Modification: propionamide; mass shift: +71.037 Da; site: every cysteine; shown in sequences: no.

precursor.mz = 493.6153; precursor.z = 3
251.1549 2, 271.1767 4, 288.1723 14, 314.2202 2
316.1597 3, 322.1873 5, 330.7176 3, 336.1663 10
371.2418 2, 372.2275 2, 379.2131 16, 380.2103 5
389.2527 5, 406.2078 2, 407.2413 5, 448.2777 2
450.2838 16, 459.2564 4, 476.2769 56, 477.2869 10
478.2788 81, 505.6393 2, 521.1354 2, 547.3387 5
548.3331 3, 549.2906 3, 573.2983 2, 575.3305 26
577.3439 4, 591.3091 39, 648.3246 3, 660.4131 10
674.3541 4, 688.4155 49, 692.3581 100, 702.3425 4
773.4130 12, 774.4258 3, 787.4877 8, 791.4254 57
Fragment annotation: {"y3 +TLR": 389.2527, "y4 +S": 476.2769, "y5 +D": 591.3091, "y6 +T": 692.3581, "y7 +V": 791.4254, "b3 +AHL": 322.1873, "b4 +G": 379.2131, "b5 +V": 478.2788, "b6 +P": 575.3305, "b6++": 288.1723, "b7 +I": 688.4155, "b8 +V": 787.4877, "y2-NH3": 271.1767, "y3-H2O": 371.2418, "y3-NH3": 372.2275, "y4-NH3": 459.2564, "y5-H2O": 573.2983, "y6-H2O": 674.3541, "y7-H2O": 773.4130, "a5": 450.2838, "a6": 547.3387, "int. HLGV": 407.2413}
Shortlist:
#1 AHLGVPIVTDSTLR (0.99)
Modifications: none | Elemental formula: C65H111N19O20 | Monoisotopic mass: 1477.8253 Da | Share of listed intensity explained: 87% | Source protein: Syntaxin-binding protein 1 (STXBP1, P61764) | Taxon: Homo sapiens | Stretches of unproven order: A1-L3, T12-R14

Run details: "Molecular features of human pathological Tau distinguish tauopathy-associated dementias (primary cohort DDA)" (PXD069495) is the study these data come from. Species of origin: Homo sapiens. Sample conditions: material: cerebral cortex; clinical group: chronic traumatic encephalopathy; extract: sarkosyl-insoluble fraction. The enzyme used for digestion was trypsin. Data acquired on timsTOF Pro.